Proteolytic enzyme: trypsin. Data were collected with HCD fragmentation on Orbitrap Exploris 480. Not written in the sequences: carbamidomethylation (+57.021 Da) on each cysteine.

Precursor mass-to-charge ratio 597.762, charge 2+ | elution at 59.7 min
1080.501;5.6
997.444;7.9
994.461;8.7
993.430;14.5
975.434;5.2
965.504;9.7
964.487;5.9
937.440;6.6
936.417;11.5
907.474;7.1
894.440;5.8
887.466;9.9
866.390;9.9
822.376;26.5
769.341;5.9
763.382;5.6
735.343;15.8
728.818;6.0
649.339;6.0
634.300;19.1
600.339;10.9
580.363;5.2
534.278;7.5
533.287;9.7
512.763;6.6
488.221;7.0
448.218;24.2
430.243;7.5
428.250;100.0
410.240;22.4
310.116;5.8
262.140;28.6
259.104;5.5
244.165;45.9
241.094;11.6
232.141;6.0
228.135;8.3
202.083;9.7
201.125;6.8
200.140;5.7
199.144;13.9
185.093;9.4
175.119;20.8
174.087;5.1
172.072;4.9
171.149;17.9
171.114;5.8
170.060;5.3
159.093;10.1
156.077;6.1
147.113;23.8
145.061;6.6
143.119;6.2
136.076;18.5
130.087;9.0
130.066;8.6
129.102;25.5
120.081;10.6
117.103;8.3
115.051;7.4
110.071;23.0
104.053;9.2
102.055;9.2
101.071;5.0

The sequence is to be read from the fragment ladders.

Since the precursor at m/z 597.762 has charge 2+, its neutral mass is 1193.509 Da.

Take water plus a proton (19.018) as the start and read the y series from the C-terminus:
y1 147.113: +128.095 = K
y2 262.140: +115.027 = D
y3 448.218: +186.078 = W
y4 634.300: +186.082 = W
y5 735.343: +101.043 = T
y6 822.376: +87.033 = S
y7 936.417: +114.041 = N
y8 993.430: +57.013 = G
Subtracting the last y ion from MH+: 201.09 = maybe N + S; order not shown

b series read N-terminus first; origin at a proton (1.007):
b? 115.051: +114.044 = perhaps N, or G + G
b? 202.083: +87.032 = S
b? 259.104: +57.021 = G

These singly charged ions give only part of the sequence: (114.044 Da)SGNSTWWDK.

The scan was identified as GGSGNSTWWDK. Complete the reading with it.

GG accounts for the 114.044 gap (calc. 114.043).
The whole peptide comes to 1193.510 Da, against 1193.509 measured.

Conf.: 99%
Marked peaks: 115.051 = b2; 129.102 = y1-18; 130.087 = y1-17; 147.113 = y1; 159.093 = immonium W; 174.087 = a3; 202.083 = b3; 241.094 = b4-18; 259.104 = b4; 262.140 = y2; 448.218 = y3; 488.221 = y8-18^2; 634.300 = y4; 735.343 = y5; 822.376 = y6; 936.417 = y7; 975.434 = y8-18; 993.430 = y8